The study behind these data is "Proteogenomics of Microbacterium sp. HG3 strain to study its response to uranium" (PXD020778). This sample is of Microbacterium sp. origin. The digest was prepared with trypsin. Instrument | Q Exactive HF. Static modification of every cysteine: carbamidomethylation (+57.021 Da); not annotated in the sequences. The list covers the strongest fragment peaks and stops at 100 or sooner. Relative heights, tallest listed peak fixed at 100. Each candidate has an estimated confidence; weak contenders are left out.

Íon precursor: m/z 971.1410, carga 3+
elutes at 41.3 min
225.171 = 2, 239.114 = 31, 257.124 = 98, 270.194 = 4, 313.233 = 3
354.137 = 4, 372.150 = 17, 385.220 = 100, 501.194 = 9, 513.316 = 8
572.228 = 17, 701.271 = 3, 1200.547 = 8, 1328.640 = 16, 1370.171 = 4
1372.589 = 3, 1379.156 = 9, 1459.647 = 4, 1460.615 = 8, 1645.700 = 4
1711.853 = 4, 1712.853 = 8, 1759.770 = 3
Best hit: RIDKPGTFHTLWSGDRTEIEAEDTH
Estimated confidence: confident, 99%
Mods: none | Calculated monoisotopic mass: 2910.3896 Da | Precursor error: +4.0 ppm | Matched intensity: 89% | Bond coverage: 12 of 24 | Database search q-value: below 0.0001 | Measured neutral mass: 2910.401 Da | Stretches of unproven order: R1-I2, P5-L11, G14-D15, R16-I19, T24-H25
Peak annotations:
257.124 → y2
372.150 → y3
501.194 → y4
572.228 → y5
701.271 → y6
1200.547 → y10
1372.589 → y12
1459.647 → y13
1645.700 → y14
270.194 → b2
385.220 → b3
513.316 → b4
1711.853 → b15
239.114 → y2-H2O
354.137 → y3-H2O
1370.171 → b24-NH3²⁺
1712.853 → b15 isotope